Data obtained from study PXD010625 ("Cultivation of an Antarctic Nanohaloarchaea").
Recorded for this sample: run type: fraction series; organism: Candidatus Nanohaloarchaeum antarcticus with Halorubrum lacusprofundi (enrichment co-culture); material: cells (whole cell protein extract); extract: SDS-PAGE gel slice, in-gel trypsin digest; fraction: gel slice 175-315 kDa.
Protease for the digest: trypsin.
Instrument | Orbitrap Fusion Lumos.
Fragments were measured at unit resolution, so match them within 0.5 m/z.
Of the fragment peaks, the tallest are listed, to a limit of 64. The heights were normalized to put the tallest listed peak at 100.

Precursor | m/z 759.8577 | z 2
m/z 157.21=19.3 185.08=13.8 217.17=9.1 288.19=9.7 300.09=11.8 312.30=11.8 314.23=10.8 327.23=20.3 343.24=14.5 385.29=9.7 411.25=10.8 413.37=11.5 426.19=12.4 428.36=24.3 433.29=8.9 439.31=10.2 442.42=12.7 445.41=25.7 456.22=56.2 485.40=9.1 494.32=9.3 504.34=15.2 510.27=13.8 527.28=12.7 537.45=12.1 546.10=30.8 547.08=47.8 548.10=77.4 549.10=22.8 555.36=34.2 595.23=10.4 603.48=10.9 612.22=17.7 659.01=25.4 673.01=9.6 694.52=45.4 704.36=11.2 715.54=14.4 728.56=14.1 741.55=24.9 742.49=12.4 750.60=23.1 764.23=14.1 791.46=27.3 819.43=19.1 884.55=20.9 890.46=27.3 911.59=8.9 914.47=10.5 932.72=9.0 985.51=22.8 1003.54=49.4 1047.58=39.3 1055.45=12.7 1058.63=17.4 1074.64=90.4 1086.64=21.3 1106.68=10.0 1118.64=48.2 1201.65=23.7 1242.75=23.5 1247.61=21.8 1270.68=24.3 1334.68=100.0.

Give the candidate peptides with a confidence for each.
- AISEAYRPDAPVDD | 99%

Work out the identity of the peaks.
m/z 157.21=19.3[a2] 185.08=13.8[b2] 217.17=9.1[?] 288.19=9.7[?] 300.09=11.8[?] 312.30=11.8[?] 314.23=10.8[?] 327.23=20.3[?] 343.24=14.5[?] 385.29=9.7[?] 411.25=10.8[?] 413.37=11.5[?] 426.19=12.4[?] 428.36=24.3[?] 433.29=8.9[?] 439.31=10.2[?] 442.42=12.7[?] 445.41=25.7[y4] 456.22=56.2[?] 485.40=9.1[?] 494.32=9.3[?] 504.34=15.2[?] 510.27=13.8[?] 527.28=12.7[?] 537.45=12.1[?] 546.10=30.8[?] 547.08=47.8[?] 548.10=77.4[?] 549.10=22.8[?] 555.36=34.2[?] 595.23=10.4[?] 603.48=10.9[?] 612.22=17.7[?] 659.01=25.4[?] 673.01=9.6[?] 694.52=45.4[?] 704.36=11.2[?] 715.54=14.4[?] 728.56=14.1[?] 741.55=24.9[?] 742.49=12.4[?] 750.60=23.1[?] 764.23=14.1[?] 791.46=27.3[b7] 819.43=19.1[?] 884.55=20.9[y8] 890.46=27.3[?] 911.59=8.9[?] 914.47=10.5[?] 932.72=9.0[?] 985.51=22.8[b9-H2O] 1003.54=49.4[b9] 1047.58=39.3[y9] 1055.45=12.7[?] 1058.63=17.4[?] 1074.64=90.4[b10] 1086.64=21.3[?] 1106.68=10.0[?] 1118.64=48.2[y10] 1201.65=23.7[?] 1242.75=23.5[a12] 1247.61=21.8[y11] 1270.68=24.3[b12] 1334.68=100.0[y12].

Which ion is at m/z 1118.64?
m/z 1118.64 is assigned as y10, that is, the last 10 residues (AYRPDAPVDD), charge 1+.

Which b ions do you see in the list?
b2, b7, b9, b10 and b12.

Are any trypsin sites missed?
It has none.

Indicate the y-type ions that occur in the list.
y4, y8, y9, y10, y11 and y12.